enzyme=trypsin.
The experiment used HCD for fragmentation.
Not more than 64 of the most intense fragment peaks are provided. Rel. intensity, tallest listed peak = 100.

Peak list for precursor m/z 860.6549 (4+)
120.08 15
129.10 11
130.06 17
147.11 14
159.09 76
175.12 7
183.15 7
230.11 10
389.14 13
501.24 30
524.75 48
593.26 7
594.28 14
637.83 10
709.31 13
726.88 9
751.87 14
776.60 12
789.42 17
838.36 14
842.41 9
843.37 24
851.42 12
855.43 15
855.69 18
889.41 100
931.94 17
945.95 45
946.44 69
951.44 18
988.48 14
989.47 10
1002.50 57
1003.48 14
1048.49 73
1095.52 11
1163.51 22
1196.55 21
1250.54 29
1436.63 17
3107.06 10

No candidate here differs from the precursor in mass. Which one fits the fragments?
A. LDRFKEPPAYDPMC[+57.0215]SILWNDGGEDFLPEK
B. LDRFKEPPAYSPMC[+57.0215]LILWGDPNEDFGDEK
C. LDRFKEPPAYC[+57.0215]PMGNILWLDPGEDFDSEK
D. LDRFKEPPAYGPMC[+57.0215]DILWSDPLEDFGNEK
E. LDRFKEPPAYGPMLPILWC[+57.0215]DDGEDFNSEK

Answer: D

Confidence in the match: 0.98
Fragment assignments: b15^2+ (889.41), W immonium (159.09), y9 (1048.49), b16^2+ isotope (946.44), b17^2+ (1002.50), y9^2+ (524.75), b16^2+ (945.95), y11 (1250.54), y10 (1163.51), b20^2+ (1196.55), y8 (951.44), b6 (789.42), y12 (1436.63), F immonium (120.08), y5 (594.28), y1 (147.11), y7 (838.36), b13^2+ (751.87), internal WSD (389.14), y6 (709.31), b18^2+ (1095.52), y1-18 (129.10), b11^2+ (637.83)